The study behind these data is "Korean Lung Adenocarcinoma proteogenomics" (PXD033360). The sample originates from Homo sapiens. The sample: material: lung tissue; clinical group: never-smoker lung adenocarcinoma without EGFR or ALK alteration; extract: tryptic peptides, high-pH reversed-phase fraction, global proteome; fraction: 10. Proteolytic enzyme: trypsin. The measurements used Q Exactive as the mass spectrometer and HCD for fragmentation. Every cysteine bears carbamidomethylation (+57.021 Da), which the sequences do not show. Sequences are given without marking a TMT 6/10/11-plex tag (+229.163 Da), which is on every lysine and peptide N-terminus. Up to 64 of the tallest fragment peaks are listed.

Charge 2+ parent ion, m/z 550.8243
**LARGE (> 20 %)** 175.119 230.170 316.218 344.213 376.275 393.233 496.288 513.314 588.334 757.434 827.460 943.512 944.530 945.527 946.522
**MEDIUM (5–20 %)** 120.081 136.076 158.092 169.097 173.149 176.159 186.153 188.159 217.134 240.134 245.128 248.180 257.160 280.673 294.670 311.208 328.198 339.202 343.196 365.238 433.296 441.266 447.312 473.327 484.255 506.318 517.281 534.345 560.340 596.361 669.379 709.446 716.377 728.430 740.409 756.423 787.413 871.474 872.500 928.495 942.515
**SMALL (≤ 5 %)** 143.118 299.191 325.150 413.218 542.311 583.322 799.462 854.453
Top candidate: NPFPAAVR
Chance of being right: 98%
PTMs: only the fixed ones
Error: -0.1 ppm
Explained intensity: 55%
From protein: Propionyl-CoA carboxylase beta chain, mitochondrial (PCCB, P05166)
Location: 492-499
Protein's organism: Homo sapiens
Neutral mass: 1099.634 Da
Residues the ladder does not order: P4-A5
Ions assigned: 230.170 is whole tag, 757.434 is y(7), 344.213 is b(1), 175.119 is y(1), 588.334 is b(3), 827.460 is b(6), 316.218 is a(1), 496.288 is y(5)-NH3, 513.314 is y(5), 756.423 is b(5), 240.134 is int(PAA), 158.092 is y(1)-NH3, 257.160 is y(5)(2+), 120.081 is imm. F, 560.340 is a(3), 339.202 is int(PAAV), 441.266 is b(2), 740.409 is y(7)-NH3, 484.255 is int(PFPAA), 328.198 is y(3)-NH3, 728.430 is a(5), 542.311 is precursor-NH3(2+), 583.322 is int(PFPAAV), 799.462 is a(6), 413.218 is int(PFPA)